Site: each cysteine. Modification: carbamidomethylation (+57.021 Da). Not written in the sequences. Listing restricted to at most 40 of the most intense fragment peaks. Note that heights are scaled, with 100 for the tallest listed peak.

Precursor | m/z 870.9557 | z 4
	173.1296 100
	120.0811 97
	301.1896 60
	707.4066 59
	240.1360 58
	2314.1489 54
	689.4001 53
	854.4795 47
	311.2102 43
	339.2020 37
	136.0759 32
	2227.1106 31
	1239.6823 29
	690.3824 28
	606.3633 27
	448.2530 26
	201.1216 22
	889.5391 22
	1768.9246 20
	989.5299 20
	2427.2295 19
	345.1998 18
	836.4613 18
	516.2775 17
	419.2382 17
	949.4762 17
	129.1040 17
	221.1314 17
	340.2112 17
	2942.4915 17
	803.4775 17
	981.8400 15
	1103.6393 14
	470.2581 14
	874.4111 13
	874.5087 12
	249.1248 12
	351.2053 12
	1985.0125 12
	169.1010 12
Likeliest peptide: TVPAAVPGITFLSGGQSEEEASIHLDAINKFPGK
Confidence in the match: 0.90
Elemental formula: C156H246N40O50; Calculated monoisotopic mass: 3479.7936 Da; Explained intensity: 61%; Bonds covered: 15 of 33; Order not shown by the fragments: T1-V2, P3-V6, P7-F11, G14-Q16, E19-I23, H24-L25, N29-K30, P32-K34
Annotated peaks: 120.0811 Imm-F, 129.1040 y1-H2O, 173.1296 a2, 201.1216 b2, 240.1360 PAA internal, 249.1248 TF internal, 301.1896 y3, 339.2020 VPAA internal, 351.2053 b4-H2O, 448.2530 y4, 690.3824 y6, 803.4775 y7, 874.5087 y8, 949.4762 y17++, 989.5299 y9, 1239.6823 y11, 1768.9246 y16, 1985.0125 y18, 2227.1106 y21, 2314.1489 y22, 2427.2295 y23, 2942.4915 y28

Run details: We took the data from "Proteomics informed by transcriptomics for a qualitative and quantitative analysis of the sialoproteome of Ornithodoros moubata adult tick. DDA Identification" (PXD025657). The sample is from Ornithodoros moubata. The sample: material: saliva; time: adult. The proteins were cleaved with trypsin. Instrument of acquisition: TripleTOF 6600.